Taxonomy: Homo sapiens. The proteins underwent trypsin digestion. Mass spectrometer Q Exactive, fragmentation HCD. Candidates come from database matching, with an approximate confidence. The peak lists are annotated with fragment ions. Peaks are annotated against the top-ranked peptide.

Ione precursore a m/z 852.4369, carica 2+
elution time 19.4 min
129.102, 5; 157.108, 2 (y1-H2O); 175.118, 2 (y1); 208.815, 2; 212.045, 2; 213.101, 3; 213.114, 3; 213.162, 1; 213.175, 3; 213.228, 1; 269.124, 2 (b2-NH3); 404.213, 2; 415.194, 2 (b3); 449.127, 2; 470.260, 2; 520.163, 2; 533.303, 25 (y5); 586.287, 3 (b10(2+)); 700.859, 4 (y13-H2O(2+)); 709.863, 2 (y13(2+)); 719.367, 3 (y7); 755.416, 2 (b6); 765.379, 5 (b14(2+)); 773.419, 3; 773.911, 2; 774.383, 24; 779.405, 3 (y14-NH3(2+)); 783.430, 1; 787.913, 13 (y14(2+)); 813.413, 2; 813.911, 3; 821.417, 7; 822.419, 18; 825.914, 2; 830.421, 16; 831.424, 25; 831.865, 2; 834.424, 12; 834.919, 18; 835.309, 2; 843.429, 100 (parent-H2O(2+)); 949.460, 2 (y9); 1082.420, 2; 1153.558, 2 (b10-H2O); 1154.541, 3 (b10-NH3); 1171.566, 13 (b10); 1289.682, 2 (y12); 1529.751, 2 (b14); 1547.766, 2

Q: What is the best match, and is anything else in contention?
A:
1) EREALRTEADTISGR (prob. 99%)